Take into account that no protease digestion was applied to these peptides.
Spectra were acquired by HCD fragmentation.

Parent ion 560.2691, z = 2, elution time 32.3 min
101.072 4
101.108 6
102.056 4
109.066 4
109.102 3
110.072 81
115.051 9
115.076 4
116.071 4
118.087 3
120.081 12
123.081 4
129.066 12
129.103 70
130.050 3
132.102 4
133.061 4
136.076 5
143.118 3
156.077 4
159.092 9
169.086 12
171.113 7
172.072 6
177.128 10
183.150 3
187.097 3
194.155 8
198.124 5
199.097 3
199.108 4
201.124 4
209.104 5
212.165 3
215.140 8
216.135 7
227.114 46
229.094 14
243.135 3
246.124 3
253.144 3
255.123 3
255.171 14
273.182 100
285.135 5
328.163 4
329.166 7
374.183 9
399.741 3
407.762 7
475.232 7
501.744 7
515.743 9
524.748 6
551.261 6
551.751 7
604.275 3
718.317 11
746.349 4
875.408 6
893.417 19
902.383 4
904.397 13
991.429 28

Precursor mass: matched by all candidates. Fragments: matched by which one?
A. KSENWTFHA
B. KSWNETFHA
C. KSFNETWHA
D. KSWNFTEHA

Candidate B.

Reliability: 99%
Peak annotations:
110.07 → H immonium
227.11 → y2+
991.43 → y8+
893.42 → b7+
904.40 → y7+
120.08 → F immonium
718.32 → y6+
159.09 → W immonium
515.74 → b8++
374.18 → y3+
551.75 → precursor-NH3++
475.23 → y4+
216.14 → b2+
551.26 → precursor-H2O++
101.11 → a1+
875.41 → b7-H2O+
209.10 → y2-H2O+
285.14 → FH internal
198.12 → b2-H2O+
199.11 → b2-NH3+
746.35 → b6+
102.06 → E immonium
604.28 → y5+